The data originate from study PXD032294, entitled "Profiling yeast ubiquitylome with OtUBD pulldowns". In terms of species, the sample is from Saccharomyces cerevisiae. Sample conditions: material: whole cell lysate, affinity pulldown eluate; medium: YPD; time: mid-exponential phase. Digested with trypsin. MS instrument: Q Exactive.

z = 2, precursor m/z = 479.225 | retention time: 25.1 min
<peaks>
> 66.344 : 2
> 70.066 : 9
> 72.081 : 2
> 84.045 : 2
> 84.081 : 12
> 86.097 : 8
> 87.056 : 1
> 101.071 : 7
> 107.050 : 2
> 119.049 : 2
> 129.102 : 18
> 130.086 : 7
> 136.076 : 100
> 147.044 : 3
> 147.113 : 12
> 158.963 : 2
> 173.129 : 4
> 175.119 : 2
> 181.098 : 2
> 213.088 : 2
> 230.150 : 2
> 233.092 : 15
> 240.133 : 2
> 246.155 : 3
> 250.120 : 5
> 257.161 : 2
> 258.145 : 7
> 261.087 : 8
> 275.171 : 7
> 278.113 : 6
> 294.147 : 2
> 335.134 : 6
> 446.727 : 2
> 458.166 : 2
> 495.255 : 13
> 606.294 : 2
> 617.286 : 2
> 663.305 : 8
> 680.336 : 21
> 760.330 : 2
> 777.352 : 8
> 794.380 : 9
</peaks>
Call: YNGQGYQK 0.99
PTMs: none
Formula: C42H60N12O14
Calculated mass: 956.4352 Da
Intensity explained: 78%
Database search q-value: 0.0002
Source protein: [NU+] prion formation protein 1 (NEW1, Q08972)
Precursor neutral mass: 956.435 Da
Residues the ladder does not order: G5-Y6
Peak annotations: 136.076 imm. Y, 680.336 y6, 129.102 y1-H2O, 495.255 y4, 147.113 y1, 84.081 imm. K-NH3, 794.380 y7, 663.305 y6-NH3, 261.087 b2-NH3, 777.352 y7-NH3, 101.071 imm. Q, 258.145 y2-NH3, 130.086 y1-NH3, 275.171 y2, 278.113 b2, 335.134 b3, 250.120 a2, 257.161 y2-H2O, 84.045 imm. Q-NH3, 606.294 y5-NH3, 87.056 imm. N